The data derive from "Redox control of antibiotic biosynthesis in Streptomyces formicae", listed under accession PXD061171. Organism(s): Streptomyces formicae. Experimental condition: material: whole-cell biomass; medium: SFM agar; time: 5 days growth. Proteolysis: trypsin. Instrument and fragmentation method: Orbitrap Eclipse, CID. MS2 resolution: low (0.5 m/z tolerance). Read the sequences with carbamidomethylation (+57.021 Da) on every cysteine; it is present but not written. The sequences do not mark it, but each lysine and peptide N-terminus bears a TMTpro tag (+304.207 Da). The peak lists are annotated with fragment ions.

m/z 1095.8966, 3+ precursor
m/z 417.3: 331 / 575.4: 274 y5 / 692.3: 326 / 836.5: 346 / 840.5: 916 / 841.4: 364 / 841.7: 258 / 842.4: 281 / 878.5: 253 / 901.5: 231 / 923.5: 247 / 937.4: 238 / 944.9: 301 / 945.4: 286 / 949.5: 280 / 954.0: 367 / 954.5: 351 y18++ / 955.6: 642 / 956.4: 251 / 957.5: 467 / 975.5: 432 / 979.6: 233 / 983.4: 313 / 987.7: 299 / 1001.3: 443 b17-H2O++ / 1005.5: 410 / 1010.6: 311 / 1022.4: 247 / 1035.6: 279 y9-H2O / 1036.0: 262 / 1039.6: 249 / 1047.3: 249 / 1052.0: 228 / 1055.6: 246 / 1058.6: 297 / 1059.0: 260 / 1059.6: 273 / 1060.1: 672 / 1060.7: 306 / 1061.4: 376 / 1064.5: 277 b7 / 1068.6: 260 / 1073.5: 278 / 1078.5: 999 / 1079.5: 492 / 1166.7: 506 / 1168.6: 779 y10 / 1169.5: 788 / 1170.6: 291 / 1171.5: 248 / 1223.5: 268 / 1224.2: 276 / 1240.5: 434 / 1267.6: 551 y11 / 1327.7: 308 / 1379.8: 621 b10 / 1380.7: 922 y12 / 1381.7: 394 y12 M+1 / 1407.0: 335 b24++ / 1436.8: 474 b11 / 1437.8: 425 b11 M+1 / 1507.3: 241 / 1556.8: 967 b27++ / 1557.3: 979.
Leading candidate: DAFQAQVDSLGPGTTLLVDTYDVTEAVR
Conf.: 90%
Not ruled out: none
Mods: only the fixed ones; Error: -1.7 ppm; Share of listed intensity explained: 28%; Backbone bonds with an ion: 9 of 27; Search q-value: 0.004; Organism: Streptomyces formicae; Residues whose order the peaks leave open: D1-V7, D8-L10, P12-L16, D19-V23, E25-V27